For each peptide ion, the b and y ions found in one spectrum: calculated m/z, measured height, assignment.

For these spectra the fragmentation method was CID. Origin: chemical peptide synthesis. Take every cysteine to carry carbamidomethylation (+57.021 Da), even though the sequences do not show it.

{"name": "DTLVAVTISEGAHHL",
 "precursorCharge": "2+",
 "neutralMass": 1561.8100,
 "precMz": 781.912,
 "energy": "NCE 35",
 "ms2": [[1294.664, 5, "b13"], [1233.659, 7, "y12"], [1157.605, 2, "b12"], [1134.590, 60, "y11"], [1086.568, 2, "b11"], [1063.553, 47, "y10"], [1029.546, 1, "b10"], [964.485, 100, "y9"], [900.504, 6, "b9"], [863.437, 36, "y8"], [813.472, 4, "b8"], [750.353, 90, "y7"], [724.399, 46, "y14++"], [716.365, 24, "b14++"], [700.388, 15, "b7"], [673.875, 11, "y13++"], [663.321, 16, "y6"], [647.836, 2, "b13++"], [617.333, 19, "y12++"], [599.340, 18, "b6"], [567.799, 7, "y11++"], [534.278, 22, "y5"], [532.280, 4, "y10++"], [500.271, 25, "b5"], [482.746, 12, "y9++"], [477.257, 5, "y4"], [429.234, 14, "b4"], [406.220, 6, "y3"], [330.166, 10, "b3"], [269.161, 5, "y2"]]}

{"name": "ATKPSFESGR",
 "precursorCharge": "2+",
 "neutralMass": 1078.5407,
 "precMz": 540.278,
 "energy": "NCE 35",
 "ms2": [[907.463, 2, "y8"], [779.368, 100, "y7"], [761.383, 3, "b7"], [682.315, 4, "y6"], [595.283, 2, "y5"], [504.759, 2, "y9++"], [454.235, 37, "y8++"], [448.215, 2, "y4"], [398.240, 1, "b4"], [390.188, 3, "y7++"], [319.172, 4, "y3"], [301.187, 2, "b3"]]}

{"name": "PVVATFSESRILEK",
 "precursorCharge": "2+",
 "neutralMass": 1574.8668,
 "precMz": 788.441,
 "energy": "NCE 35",
 "ms2": [[1478.821, 1, "y13"], [1429.769, 38, "b13"], [1379.753, 25, "y12"], [1300.726, 54, "b12"], [1280.684, 44, "y11"], [1209.647, 63, "y10"], [1187.642, 30, "b11"], [1108.600, 68, "y9"], [1074.558, 24, "b10"], [961.531, 74, "y8"], [918.457, 3, "b9"], [874.499, 26, "y7"], [831.425, 6, "b8"], [745.457, 66, "y6"], [739.914, 11, "y13++"], [715.388, 28, "b13++"], [702.382, 7, "b7"], [690.380, 100, "y12++"], [658.425, 17, "y5"], [650.867, 12, "b12++"], [640.846, 16, "y11++"], [615.350, 9, "b6"], [605.327, 6, "y10++"], [594.325, 20, "b11++"], [554.803, 4, "y9++"], [537.783, 39, "b10++"], [502.324, 11, "y4"], [481.269, 2, "y8++"], [468.282, 9, "b5"], [389.239, 16, "y3"], [367.234, 16, "b4"], [296.197, 20, "b3"], [276.155, 13, "y2"]]}

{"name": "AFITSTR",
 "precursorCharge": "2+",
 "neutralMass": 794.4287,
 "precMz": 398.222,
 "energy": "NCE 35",
 "ms2": [[577.330, 100, "y5"], [520.277, 2, "b5"], [464.246, 59, "y4"], [433.245, 10, "b4"], [363.199, 18, "y3"], [332.197, 27, "b3"], [289.169, 12, "y5++"], [276.167, 3, "y2"], [219.113, 48, "b2"]]}